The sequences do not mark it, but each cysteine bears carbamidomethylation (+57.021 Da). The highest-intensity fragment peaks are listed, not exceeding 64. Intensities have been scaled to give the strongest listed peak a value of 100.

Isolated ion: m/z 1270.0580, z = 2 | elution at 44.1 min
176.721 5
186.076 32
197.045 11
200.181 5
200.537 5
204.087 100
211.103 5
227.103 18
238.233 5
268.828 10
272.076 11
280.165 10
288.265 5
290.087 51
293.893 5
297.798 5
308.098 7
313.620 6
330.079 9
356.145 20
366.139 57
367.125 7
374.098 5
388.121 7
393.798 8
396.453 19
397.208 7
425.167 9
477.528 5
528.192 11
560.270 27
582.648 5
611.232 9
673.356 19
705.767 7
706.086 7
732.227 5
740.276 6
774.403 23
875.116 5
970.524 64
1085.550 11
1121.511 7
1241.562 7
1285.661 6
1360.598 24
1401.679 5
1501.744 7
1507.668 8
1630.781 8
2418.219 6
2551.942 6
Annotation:
m/z 397.21: y3+
m/z 560.27: y4+
m/z 673.36: y5+
m/z 774.40: y6+
m/z 970.52: y8+
m/z 1085.55: y9+
m/z 1285.66: y11+
m/z 1501.74: y13+
m/z 1630.78: y14+
m/z 280.17: b3-H3PO4+
m/z 356.15: internal PEE
Best candidate: S[+79.9663]LPEESGEETDTVDPVTLYSYK [75%]; else SLPEES[+79.9663]GEETDTVDPVTLYSYK [15%]
Precursor neutral mass: 2538.101 Da

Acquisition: The proteins underwent trypsin digestion. The fragmentation method was CID, and the measurements were made on Q Exactive HF.